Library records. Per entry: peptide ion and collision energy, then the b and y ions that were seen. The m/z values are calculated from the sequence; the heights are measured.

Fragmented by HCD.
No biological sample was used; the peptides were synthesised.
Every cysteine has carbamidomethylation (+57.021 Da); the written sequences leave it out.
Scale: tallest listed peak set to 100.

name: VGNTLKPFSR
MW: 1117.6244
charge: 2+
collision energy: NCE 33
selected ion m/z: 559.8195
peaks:
157.097   5% b_2 | 175.119   9% y_1 | 262.151   3% y_2 | 271.140   10% b_3 | 317.687   3% y_5^2 | 372.188   12% b_4 | 374.229   1% y_6^2 | 409.219   2% y_3 |
424.753   9% y_7^2 | 481.775   18% y_8^2 | 485.272   5% b_5 | 506.272   100% y_4 | 510.285   44% y_9^2 | 613.367   1% b_6 | 634.367   48% y_5 | 710.420   1% b_7 |
747.451   27% y_6 | 848.499   13% y_7 | 944.520   1% b_9 | 962.542   5% y_8 | 1019.563   4% y_9
END

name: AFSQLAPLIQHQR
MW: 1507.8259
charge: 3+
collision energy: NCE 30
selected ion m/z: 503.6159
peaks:
175.119   6% y_1 | 219.113   24% b_2 | 303.178   5% y_2 | 306.145   5% b_3 | 341.193   5% y_5^2 | 397.735   4% y_6^2 | 440.236   18% y_3 | 446.262   100% y_7^2 |
481.780   45% y_8^2 | 538.322   22% y_9^2 | 547.287   1% b_5 | 568.295   29% y_4 | 602.352   5% y_10^2 | 645.867   17% y_11^2 | 681.379   23% y_5 | 794.463   9% y_6 |
891.516   87% y_7 | 962.553   21% y_8 | 1075.637   8% y_9
END

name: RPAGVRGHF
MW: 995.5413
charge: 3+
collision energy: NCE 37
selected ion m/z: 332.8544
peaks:
166.086   75% y_1 | 254.161   29% b_2 | 303.145   25% y_2 | 319.198   100% b_6^2 | 325.198   42% b_3 | 347.709   29% b_7^2 | 360.167   12% y_3 | 382.220   71% b_4 |
481.288   56% b_5 | 672.358   16% y_6 | 694.411   52% b_7 | 743.395   37% y_7
END

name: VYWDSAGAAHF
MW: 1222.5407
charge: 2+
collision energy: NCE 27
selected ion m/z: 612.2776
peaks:
166.086   28% y_1 | 263.139   30% b_2 | 303.145   16% y_2 | 374.182   11% y_3 | 445.219   3% y_4 | 449.218   4% b_3 | 481.212   8% y_9^2 | 502.241   16% y_5 |
562.743   8% y_10^2 | 564.245   3% b_4 | 573.278   14% y_6 | 660.310   33% y_7 | 775.337   51% y_8 | 961.416   100% y_9 | 1124.480   10% y_10
END